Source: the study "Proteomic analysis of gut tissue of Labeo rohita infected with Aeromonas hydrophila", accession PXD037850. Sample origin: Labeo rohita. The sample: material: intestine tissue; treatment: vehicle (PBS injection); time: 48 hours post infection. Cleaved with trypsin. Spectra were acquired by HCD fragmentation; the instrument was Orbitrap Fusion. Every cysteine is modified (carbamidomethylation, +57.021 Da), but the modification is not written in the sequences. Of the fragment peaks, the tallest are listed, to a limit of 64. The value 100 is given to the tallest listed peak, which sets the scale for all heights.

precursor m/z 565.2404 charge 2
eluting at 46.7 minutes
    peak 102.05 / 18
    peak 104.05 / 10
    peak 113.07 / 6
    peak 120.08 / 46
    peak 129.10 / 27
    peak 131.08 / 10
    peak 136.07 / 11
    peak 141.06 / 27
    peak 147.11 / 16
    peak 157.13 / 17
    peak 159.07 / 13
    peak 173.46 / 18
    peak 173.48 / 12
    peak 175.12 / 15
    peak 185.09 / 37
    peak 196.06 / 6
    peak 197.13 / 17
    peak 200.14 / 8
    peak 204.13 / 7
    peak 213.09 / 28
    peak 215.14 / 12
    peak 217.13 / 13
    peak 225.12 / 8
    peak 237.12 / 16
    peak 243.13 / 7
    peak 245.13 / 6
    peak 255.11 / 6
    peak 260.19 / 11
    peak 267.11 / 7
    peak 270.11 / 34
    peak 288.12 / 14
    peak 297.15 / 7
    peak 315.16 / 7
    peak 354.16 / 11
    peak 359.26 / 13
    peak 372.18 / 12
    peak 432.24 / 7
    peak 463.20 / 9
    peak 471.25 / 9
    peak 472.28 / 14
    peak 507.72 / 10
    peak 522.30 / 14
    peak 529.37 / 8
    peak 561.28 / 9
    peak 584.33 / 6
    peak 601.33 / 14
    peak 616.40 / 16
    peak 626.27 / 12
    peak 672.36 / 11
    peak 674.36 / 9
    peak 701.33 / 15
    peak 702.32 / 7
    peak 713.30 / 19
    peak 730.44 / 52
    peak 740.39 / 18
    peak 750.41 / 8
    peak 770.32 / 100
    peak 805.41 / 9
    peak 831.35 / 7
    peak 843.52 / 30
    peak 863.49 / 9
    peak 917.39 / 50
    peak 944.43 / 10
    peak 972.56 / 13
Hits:
#1 DPFGSYCQR [99%]
Mods: only the fixed ones
Formula: C48H68N14O16S
Calculated monoisotopic mass: 1128.4658 Da
Share of listed intensity explained: 33%
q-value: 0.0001
Source protein: Tubulointerstitial nephritis antigen-like protein (ROHU_020718, A0A498MW04)
Protein positions: 44-52
Neutral mass: 1128.466 Da
Marked peaks:
  175.12 y(1)+ +R
  463.20 y(3)+ +CQ
  626.27 y(4)+ +Y
  713.30 y(5)+ +S
  770.32 y(6)+ +G
  917.39 y(7)+ +F
  507.72 y(8)++ +P
  213.09 b(2)+ +DP
  185.09 a(2)+
  120.08 immonium F
  136.07 immonium Y
Another precursor seems to contribute: GTEINSAVVIK, 2+, precursor 565.82. Ions: y(1)+ 147.11, b(2)+ 159.07, y(2)+ 260.19, b(3)+ 288.12, y(3)+ 359.26, y(5)+ 529.37, y(6)+ 616.40, y(7)+ 730.44, y(8)+ 843.52, y(9)+ 972.56